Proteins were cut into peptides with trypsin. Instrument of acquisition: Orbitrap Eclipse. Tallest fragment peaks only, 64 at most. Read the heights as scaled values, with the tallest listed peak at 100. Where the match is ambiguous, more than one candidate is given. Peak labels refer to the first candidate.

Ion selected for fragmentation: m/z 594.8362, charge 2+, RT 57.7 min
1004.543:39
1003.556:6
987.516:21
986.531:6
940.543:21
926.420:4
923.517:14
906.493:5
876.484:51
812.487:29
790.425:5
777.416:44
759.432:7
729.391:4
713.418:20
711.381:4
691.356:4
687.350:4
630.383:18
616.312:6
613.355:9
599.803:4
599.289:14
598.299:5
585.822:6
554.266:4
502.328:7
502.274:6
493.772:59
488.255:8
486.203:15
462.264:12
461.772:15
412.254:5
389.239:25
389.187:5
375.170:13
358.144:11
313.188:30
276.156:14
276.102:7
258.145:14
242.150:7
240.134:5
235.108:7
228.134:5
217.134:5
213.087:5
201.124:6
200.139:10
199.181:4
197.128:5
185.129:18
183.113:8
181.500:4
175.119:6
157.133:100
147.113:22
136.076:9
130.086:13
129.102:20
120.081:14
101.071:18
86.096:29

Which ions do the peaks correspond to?
157.133 (a2); 493.772 (y8-H2O²⁺); 876.484 (y7); 777.416 (y6); 1004.543 (y8); 313.188 (b3); 812.487 (y7-CH4SO); 86.096 (imm(L/I)); 389.239 (y3); 147.113 (y1); 987.516 (y8-NH3); 940.543 (y8-CH4SO); 129.102 (y1-H2O); 713.418 (y6-CH4SO); 185.129 (b2); 101.071 (imm(Q)); 630.383 (y5); 258.145 (y2-H2O); 276.156 (y2); 375.170 (internal QVM[Oxidation]); 130.086 (y1-NH3); 200.139 (internal QV-CO); 613.355 (y5-NH3); 488.255 (internal IQVM[Oxidation]); 502.328 (y4); 242.150 (internal IQ); 276.102 (internal M[Oxidation]Q); 986.531 (y8-H2O); 228.134 (internal QV); 389.187 (internal M[Oxidation]QI); 412.254 (b4); 687.350 (b6)

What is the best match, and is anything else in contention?
AIQVM[Oxidation]QILEK 99%